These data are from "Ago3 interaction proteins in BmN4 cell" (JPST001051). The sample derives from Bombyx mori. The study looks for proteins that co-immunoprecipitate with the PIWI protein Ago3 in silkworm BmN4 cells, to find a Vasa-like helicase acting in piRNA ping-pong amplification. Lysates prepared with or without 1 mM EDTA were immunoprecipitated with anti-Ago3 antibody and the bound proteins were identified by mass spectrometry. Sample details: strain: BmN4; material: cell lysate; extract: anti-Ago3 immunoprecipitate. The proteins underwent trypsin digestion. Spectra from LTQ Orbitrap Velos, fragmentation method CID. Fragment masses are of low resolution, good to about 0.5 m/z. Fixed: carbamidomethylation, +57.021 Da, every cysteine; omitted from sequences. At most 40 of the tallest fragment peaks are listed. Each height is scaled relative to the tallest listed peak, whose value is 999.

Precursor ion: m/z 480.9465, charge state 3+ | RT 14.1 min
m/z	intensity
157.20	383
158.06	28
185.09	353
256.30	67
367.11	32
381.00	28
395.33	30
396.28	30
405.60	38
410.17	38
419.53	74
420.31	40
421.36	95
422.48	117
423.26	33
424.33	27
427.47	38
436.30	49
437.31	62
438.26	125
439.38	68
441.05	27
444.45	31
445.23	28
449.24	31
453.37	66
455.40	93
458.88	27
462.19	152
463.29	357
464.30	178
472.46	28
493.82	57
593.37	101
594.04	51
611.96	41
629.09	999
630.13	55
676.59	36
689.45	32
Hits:
#1 AIAQALIDVQKDR: 90%
Formula: C62H109N19O20
Calculated mass: 1439.8096 Da
Share of listed intensity explained: 52%
Residues whose order the peaks leave open: A1-I2, Q4-A5, D8-R13
Annotation: 629.09 = y11++; 157.20 = a2+ or y1-H2O+; 185.09 = b2+; 438.26 = b5-NH3+; 593.37 = y10++; 455.40 = b5+; 256.30 = b3+; 381.00 = y6++